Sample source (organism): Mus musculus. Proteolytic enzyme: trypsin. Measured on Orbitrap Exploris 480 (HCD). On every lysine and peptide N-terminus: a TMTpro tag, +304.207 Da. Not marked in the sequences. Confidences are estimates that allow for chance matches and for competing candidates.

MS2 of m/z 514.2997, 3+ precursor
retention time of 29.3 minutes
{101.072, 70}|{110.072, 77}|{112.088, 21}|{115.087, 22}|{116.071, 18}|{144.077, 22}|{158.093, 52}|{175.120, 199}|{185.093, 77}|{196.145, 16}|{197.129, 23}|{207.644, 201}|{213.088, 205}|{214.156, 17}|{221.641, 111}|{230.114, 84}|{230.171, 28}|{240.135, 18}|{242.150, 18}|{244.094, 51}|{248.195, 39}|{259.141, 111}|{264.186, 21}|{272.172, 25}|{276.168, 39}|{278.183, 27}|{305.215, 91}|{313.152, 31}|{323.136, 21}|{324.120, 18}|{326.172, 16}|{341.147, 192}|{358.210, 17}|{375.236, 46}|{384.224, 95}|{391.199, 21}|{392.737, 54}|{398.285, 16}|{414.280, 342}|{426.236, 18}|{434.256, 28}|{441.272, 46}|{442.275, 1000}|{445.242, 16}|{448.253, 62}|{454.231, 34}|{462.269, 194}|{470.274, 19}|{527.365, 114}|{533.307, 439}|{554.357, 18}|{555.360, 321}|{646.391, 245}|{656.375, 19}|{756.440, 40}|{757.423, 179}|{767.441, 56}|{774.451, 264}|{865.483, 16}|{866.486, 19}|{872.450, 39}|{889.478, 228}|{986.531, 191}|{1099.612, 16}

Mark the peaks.
b1+ 442.275
y5+ 533.307
a1+ 414.280
b2+ 555.360
y7+ 774.451
y6+ 646.391
y8+ 889.478
PD internal 213.088
y1+ 175.120
y4+ 462.269
PDQ internal 341.147
y9+ 986.531
y7-NH3+ 757.423
a2+ 527.365
b1++ 221.641
y2-NH3+ 259.141
b4++ 384.224
cleaved tag 305.215
Imm-H 110.072
PD-CO internal 185.093
Imm-Q 101.072
b5++ 448.253
b4+ 767.441
y1-NH3+ 158.093
DQ internal 244.094
y3+ 375.236
y7-H2O+ 756.440
y8-NH3+ 872.450
y2+ 276.168
LPDQ internal 454.231
b2++ 278.183
Imm-R-NH3 112.088
QL internal 242.150
QL-CO internal 214.156
y3-NH3+ 358.210
LPD internal 326.172
y8++ 445.242
y10+ 1099.612

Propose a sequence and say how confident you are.
#1 HLPDQLASVTR - 0.99

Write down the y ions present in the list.
y1, y2, y3, y4, y5, y6, y7, y8, y9 and y10.